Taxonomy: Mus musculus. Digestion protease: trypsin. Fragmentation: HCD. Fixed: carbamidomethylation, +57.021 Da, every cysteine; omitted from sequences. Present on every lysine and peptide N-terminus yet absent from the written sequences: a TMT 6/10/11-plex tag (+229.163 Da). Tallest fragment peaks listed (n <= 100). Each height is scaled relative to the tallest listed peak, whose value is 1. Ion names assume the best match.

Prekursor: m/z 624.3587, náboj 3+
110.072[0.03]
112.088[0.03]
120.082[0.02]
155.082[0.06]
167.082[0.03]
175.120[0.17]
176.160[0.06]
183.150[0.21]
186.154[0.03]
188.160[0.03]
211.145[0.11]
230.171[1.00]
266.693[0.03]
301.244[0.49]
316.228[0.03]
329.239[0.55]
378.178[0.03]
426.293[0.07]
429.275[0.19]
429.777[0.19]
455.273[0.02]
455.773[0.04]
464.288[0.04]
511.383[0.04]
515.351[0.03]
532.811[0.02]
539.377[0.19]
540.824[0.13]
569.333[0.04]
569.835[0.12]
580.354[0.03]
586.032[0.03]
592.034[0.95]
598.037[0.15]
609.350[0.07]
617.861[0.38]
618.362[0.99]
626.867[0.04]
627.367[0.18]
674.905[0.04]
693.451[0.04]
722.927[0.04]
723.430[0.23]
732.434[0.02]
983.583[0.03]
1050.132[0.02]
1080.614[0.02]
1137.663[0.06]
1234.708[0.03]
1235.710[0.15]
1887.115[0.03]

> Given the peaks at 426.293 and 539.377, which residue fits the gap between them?
With a residue mass of 113.084, leucine or isoleucine (L/I) matches the gap of 113.084.

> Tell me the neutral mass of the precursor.
Multiplying (m/z − 1.00728) by 3 gives a neutral mass of 1870.054 Da.

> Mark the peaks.
230.171: intact tag, 329.239: b1, 301.244: a1, 617.861: y10-H3PO4++, 183.150: internal-PL-CO, 429.777: y5++ M+1, 429.275: y5++, 539.377: b3, 175.120: y1, 540.824: y8-H3PO4++, 211.145: internal-PL, 426.293: b2, 155.082: internal-PG, 1137.663: y9-H3PO4, 722.927: y12-H3PO4++, 693.451: b5, 569.333: y9-H3PO4++, 511.383: a3, 1234.708: y10-H3PO4, 112.088: Imm-R-NH3, 266.693: y2++, 515.351: y2-NH3, 983.583: y7-H3PO4, 316.228: y3++

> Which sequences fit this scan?
1. VPLPGPGS(ph)PEVKR - 0.99

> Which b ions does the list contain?
b1, b2, b3 and b5.

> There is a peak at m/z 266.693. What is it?
The peak at m/z 266.693 comes from y2++, that is, the last 2 residues (KR), charge 2+.

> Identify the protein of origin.
Caskin-1 (Caskin1, Q6P9K8), residues 1252 to 1264.